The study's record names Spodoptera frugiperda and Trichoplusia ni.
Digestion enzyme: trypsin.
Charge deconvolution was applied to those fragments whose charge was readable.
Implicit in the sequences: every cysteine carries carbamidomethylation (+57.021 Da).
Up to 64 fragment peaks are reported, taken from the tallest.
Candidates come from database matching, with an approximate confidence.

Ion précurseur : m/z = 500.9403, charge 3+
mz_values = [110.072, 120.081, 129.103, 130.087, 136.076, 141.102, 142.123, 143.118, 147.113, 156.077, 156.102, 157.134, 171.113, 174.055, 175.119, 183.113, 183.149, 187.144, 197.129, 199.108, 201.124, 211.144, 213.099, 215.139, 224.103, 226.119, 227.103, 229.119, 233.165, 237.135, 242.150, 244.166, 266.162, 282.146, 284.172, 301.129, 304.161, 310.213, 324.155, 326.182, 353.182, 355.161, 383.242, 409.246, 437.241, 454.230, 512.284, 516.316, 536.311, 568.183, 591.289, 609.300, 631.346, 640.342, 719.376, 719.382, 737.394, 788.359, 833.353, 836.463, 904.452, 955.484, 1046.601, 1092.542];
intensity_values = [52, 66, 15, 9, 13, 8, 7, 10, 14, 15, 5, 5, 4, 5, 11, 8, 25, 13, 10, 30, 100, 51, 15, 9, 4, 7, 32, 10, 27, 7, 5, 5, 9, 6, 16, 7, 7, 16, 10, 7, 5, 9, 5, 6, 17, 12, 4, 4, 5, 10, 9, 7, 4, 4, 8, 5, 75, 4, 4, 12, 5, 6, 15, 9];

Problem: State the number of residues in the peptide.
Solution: Number of residues: 13.

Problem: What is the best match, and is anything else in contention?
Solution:
#1 DLPEPLVPQEVHK	99%

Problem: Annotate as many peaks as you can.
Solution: 110.072: immonium H, 129.103: y1-H2O, 130.087: y1-NH3, 147.113: y1, 201.124: a2, 229.119: b2, 266.162: y2-H2O, 284.172: y2, 310.213: int. PLV, 324.155: int. PEP, 355.161: int. PQE, 383.242: y3, 437.241: int. LPEP, 454.230: int. VPQE, 512.284: y4, 536.311: int. PEPLV, 591.289: int. PQEVH, 640.342: y5, 719.382: y6-H2O, 737.394: y6, 836.463: y7, 1046.601: y9

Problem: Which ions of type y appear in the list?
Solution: y1, y2, y3, y4, y5, y6, y7 and y9.

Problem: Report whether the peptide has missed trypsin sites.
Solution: There are none.

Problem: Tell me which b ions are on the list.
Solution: b2.

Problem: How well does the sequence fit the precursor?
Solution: From the calculated m/z, 500.9401, an error of +0.5 ppm follows.